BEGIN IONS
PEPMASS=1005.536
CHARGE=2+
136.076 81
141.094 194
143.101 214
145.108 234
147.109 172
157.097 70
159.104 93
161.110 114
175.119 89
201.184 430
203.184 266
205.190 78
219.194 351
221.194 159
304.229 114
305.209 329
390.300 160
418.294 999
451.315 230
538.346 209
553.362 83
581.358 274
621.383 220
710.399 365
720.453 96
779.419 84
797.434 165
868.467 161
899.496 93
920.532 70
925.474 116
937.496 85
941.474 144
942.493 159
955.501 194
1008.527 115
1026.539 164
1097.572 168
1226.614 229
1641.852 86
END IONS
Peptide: [+304.2054]-IYESASAAEVM[+15.9949]SK[+304.2054] - 99%
Chemical formula: C73[13C]14H144N20[15N]2O29S | Bonds covered: 11 of 12 | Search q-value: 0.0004 | Protein match: Uncharacterized protein (PHATR_44192, B5Y5M8) | Species: Phaeodactylum tricornutum | Order not fixed by the main ion series: V10-M11
Peaks accounted for:
- 451.315: y1
- 538.346: y2
- 418.294: b1
- 581.358: b2
- 710.399: b3
- 797.434: b4
- 868.467: b5
- 955.501: b6
- 1026.539: b7
- 1097.572: b8
- 1226.614: b9
- 621.383: y3-CH4SO
- 720.453: y4-CH4SO
- 920.532: y6-CH4SO
- 779.419: b4-H2O
- 937.496: b6-H2O
- 1008.527: b7-H2O
- 390.300: a1
- 553.362: a2
- 136.076: immonium Y
- 305.209: intact tag

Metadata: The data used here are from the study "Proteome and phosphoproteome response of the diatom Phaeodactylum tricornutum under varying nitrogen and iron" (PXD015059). The sample analysed here came from Phaeodactylum tricornutum. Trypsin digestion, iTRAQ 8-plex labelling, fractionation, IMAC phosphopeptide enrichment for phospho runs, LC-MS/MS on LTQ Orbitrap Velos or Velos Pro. Digestion enzyme: trypsin. Data acquired on LTQ Orbitrap Velos.